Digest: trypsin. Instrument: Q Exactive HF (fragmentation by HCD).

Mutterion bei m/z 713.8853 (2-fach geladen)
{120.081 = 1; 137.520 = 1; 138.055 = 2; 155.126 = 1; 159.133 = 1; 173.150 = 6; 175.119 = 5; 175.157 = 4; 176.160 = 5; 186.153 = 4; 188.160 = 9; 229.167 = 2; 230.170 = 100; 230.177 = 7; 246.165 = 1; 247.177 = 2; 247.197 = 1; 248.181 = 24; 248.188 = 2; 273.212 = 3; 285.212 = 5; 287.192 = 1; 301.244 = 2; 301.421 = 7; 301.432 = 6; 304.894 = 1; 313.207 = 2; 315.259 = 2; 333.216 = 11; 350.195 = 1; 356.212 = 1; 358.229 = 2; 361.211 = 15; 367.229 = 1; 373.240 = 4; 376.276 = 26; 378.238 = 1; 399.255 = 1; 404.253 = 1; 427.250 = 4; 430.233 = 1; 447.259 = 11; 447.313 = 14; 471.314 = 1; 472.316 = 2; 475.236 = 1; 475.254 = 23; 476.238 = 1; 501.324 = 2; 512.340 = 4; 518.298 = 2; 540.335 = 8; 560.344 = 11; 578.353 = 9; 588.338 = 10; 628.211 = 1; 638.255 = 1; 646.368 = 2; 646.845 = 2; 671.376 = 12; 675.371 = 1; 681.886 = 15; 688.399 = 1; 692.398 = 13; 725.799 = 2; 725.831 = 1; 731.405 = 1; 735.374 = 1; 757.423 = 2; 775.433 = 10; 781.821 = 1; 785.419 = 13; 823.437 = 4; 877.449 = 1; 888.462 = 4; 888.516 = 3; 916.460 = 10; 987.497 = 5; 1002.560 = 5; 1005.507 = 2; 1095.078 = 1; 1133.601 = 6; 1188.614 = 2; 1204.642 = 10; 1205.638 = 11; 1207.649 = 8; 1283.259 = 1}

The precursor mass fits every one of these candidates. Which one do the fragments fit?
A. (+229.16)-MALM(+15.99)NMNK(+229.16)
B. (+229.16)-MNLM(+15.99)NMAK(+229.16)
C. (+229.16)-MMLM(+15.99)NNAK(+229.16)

B - (+229.16)-MNLM(+15.99)NMAK(+229.16). b and y ions that find a matching peak: 2 for A, 8 for B and 3 for C.

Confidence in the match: confident
Marked peaks: [(230.170, "cleaved tag"), (333.216, "a_1"), (361.211, "b_1"), (376.276, "y_1"), (447.259, "a_2"), (447.313, "y_2"), (475.254, "b_2"), (560.344, "a_3"), (578.353, "y_3"), (588.338, "b_3"), (671.376, "b_4-CH4SO"), (675.371, "y_4-NH3"), (681.886, "prec-CH4SO²⁺"), (692.398, "y_4"), (735.374, "b_4"), (775.433, "y_5-CH4SO"), (785.419, "b_5-CH4SO"), (888.516, "y_6-CH4SO"), (916.460, "b_6-CH4SO"), (987.497, "b_7-CH4SO"), (1002.560, "y_7-CH4SO")]